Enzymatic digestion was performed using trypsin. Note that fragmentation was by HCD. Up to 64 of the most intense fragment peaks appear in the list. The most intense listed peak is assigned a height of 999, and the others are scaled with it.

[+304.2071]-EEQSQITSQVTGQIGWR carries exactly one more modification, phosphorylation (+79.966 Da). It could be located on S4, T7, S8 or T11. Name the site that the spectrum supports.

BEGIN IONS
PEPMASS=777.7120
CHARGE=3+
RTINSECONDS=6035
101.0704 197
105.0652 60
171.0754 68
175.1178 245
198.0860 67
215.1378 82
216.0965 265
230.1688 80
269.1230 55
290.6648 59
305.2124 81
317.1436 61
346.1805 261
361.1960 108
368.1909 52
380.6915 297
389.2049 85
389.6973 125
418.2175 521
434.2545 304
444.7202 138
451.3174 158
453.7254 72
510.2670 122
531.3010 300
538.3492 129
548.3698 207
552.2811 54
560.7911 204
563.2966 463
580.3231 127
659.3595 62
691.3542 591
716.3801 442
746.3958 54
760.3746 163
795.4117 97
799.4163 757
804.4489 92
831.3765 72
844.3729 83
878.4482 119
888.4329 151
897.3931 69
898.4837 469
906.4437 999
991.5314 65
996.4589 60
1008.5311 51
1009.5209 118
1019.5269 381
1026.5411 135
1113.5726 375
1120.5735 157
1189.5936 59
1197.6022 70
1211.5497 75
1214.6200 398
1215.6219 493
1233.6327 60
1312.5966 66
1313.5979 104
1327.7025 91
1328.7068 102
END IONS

Site assignment: T11 ([+304.2071]-EEQSQITSQVT[+79.9663]GQIGWR). T11 fits y7 at 897.3931 and y8 at 996.4589; the alternative, S8, fails to. What is seen for y7 at 897.3931, b7 at 1120.5735 and y10 at 1211.5497 fits T11 and does not fit T7. ion(s): b5 at 906.4437, b6 at 1019.5269 and b7 at 1120.5735 | fits: T11 | does not fit: S4.

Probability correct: 0.99
Peak identities:
m/z 175.1178: y1
m/z 361.1960: y2
m/z 418.2175: y3
m/z 531.3010: y4
m/z 659.3595: y5
m/z 716.3801: y6
m/z 897.3931: y7
m/z 996.4589: y8
m/z 1211.5497: y10
m/z 1312.5966: y11
m/z 434.2545: b1
m/z 563.2966: b2
m/z 691.3542: b3
m/z 906.4437: b5
m/z 1019.5269: b6
m/z 1120.5735: b7
m/z 799.4163: y7-H3PO4
m/z 898.4837: y8-H3PO4
m/z 1026.5411: y9-H3PO4
m/z 1113.5726: y10-H3PO4
m/z 1214.6200: y11-H3PO4
m/z 1327.7025: y12-H3PO4
m/z 760.3746: b4-H2O
m/z 888.4329: b5-H2O
m/z 1189.5936: b8-H2O
m/z 878.4482: a5
m/z 991.5314: a6
m/z 198.0860: int(QS-H2O)
m/z 215.1378: int(IT)
m/z 216.0965: int(QS)
m/z 317.1436: int(TSQ)
m/z 101.0704: imm. Q
m/z 305.2124: whole tag
m/z 1215.6219: y11-H3PO4 isotope
m/z 1313.5979: y11 isotope
m/z 1328.7068: y12-H3PO4 isotope